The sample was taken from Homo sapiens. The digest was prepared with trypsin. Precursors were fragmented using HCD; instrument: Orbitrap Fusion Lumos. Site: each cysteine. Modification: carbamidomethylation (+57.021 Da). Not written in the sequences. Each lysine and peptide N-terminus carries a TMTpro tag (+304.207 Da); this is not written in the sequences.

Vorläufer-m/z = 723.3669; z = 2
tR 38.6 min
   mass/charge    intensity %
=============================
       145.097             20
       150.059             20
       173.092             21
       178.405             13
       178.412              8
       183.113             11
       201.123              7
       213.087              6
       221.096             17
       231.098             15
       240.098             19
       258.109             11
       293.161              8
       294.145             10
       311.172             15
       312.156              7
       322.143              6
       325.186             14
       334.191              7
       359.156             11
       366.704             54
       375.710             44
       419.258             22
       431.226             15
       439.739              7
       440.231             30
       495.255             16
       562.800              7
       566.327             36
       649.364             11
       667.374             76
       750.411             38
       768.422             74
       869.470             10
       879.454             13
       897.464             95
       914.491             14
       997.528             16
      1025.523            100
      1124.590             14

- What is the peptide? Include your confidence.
  1. NFTTEQVTAM	very strong

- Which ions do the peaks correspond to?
  145.097 is TA-CO internal | 150.059 is y1 | 173.092 is TA internal | 183.113 is VT-H2O internal | 201.123 is VT internal | 213.087 is TE-H2O internal | 221.096 is y2 | 231.098 is TE internal | 240.098 is EQ-H2O internal | 258.109 is EQ internal | 322.143 is y3 | 359.156 is TEQ internal | 419.258 is b1 | 566.327 is b2 | 649.364 is b3-H2O | 667.374 is b3 | 750.411 is b4-H2O | 768.422 is b4 | 869.470 is a5 | 879.454 is b5-H2O | 897.464 is b5 | 997.528 is a6 | 1025.523 is b6 | 1124.590 is b7

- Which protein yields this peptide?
  Heat shock 70 kDa protein 4 (HSPA4, P34932), residues 111 to 120.

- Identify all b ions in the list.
  b1, b2, b3, b4, b5, b6 and b7.

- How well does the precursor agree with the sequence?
  The error is 0.0 ppm, given a calculated m/z of 723.3669.